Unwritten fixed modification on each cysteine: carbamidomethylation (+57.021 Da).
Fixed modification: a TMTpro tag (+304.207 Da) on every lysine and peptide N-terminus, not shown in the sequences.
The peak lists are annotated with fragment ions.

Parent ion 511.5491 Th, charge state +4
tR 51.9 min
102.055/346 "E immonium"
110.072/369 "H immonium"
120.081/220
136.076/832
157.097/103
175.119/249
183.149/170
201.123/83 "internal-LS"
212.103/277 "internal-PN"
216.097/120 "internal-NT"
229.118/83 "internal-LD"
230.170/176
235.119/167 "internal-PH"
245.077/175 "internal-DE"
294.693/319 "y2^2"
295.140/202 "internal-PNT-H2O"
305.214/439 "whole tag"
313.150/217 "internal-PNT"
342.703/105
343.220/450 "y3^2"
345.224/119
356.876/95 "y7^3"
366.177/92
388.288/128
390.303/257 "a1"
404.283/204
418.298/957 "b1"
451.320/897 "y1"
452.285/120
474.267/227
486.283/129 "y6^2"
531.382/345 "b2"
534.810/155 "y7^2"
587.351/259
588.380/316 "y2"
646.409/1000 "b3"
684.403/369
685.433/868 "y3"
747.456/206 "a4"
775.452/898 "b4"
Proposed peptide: LLDELSPNTAPHK [99%]
Molecular formula: C79[13C]14H153N19[15N]4O27
Error: +0.8 ppm
Explained intensity: 74%
Bond coverage: 9 of 12
From protein: Ferrochelatase, mitochondrial (FECH, P22830)
Neutral mass: 2042.167 Da
Residues the ladder does not order: L5-S6, N8-A10

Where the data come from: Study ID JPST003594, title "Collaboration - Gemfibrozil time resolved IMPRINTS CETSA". The sample analysed here came from Homo sapiens. Proteins were proteolysed with trypsin. Measured on Q Exactive (HCD).